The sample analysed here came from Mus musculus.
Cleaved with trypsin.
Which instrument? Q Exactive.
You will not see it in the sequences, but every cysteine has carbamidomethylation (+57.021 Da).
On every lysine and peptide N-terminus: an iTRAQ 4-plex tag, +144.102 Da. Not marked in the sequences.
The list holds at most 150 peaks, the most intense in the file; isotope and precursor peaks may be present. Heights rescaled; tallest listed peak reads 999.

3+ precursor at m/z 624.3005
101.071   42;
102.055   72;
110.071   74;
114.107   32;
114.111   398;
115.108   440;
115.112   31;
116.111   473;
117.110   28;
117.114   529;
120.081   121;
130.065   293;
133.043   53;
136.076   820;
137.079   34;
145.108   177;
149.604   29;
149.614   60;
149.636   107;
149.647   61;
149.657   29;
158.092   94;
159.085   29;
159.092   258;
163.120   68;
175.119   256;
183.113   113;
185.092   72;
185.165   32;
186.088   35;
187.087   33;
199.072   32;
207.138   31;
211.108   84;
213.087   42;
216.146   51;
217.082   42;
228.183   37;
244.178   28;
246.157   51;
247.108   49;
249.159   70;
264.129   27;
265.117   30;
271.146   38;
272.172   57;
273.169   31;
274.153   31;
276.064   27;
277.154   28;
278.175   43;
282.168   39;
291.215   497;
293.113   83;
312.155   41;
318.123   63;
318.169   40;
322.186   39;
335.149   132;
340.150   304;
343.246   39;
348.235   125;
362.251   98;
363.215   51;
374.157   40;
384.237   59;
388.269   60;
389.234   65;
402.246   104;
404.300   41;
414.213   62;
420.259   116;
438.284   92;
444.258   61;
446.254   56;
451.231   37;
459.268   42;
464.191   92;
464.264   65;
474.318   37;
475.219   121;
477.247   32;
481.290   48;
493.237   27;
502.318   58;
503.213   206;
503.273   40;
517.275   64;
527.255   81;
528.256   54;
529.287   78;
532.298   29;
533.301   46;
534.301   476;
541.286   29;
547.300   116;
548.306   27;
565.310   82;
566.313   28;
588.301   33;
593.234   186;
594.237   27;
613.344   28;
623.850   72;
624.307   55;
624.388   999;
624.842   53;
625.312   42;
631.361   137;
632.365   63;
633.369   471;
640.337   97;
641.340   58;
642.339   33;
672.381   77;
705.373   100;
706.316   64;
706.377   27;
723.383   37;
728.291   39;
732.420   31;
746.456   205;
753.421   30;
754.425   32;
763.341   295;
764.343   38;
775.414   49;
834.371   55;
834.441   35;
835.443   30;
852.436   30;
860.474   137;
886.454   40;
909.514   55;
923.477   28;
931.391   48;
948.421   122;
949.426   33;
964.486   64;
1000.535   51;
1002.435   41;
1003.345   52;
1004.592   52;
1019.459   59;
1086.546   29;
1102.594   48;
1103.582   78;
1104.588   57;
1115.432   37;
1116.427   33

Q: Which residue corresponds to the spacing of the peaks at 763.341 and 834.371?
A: Taking the difference yields 71.030, in agreement with alanine (A), residue mass 71.037.

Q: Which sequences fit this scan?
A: AFTTWTANAGIEECR (confidence 0.99)

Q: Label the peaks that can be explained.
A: 117.114 is reporter | 116.111 is reporter | 115.108 is reporter | 114.111 is reporter | 763.341 is y6 | 159.092 is Imm-W | 175.119 is y1 | 593.234 is y4 | 145.108 is cleaved tag | 335.149 is y2 | 948.421 is y8 | 120.081 is Imm-F | 547.300 is b4-H2O | 158.092 is y1-NH3 | 464.191 is y3 | 565.310 is b4 | 102.055 is Imm-E | 464.264 is b3 | 706.316 is y5 | 318.123 is y2-NH3 | 1019.459 is y9 | 446.254 is b3-H2O | 834.371 is y7 | 133.043 is Imm-C(cam) | 363.215 is b2 | 216.146 is b1 | 931.391 is y8-NH3 | 1002.435 is y9-NH3 | 764.343 is y6 isotope | 949.426 is y8 isotope | 114.107 is reporter | 115.112 is reporter | 852.436 is b6 | 117.110 is reporter | 566.313 is b4 isotope | 923.477 is b7 | 548.306 is b4-H2O isotope | 594.237 is y4 isotope

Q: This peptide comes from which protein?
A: Peroxisomal acyl-coenzyme A oxidase 1 (Acox1, Q9R0H0), residues 379 to 393; it is shared, with other genes numbering 2.

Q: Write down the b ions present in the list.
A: b1, b2, b3, b4, b6 and b7.